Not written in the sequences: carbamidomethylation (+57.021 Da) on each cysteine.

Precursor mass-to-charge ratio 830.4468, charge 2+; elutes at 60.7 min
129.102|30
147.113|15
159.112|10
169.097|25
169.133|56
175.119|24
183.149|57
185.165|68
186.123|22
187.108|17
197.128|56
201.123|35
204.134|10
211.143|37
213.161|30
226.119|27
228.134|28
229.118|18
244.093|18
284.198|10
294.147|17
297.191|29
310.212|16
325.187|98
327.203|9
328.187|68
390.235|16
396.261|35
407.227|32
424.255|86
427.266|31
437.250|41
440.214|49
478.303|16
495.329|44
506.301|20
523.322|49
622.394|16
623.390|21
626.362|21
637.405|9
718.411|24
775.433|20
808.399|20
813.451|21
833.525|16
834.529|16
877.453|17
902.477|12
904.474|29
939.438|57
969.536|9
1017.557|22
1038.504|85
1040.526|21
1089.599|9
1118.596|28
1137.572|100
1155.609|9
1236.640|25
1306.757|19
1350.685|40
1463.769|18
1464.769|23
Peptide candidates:
1. VPLNVVVMQQDYVR, probability 0.99
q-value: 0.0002
Protein's organism: Mycobacterium tuberculosis
Stretches of unproven order: V1-P2, Q9-D11, Y12-V13
Interpreted peaks:
a2 169.133
y1 175.119
b2 197.128
b3 310.212
int. PLN 325.187
int. LNV 327.203
a4 396.261
b4-NH3 407.227
b4 424.255
y3 437.250
a5 495.329
b5-NH3 506.301
b5 523.322
b6 622.394
y6 808.399
y7 939.438
y8 1038.504
y9 1137.572
y10 1236.640
y11 1350.685
y12 1463.769
y12 isotope 1464.769

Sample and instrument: The sample material stems from Mycobacterium tuberculosis TBR27. Sample conditions: material: inner membrane domain fraction; medium: Middlebrook 7H9 with OADC. Protease used: trypsin. Spectra from Q Exactive.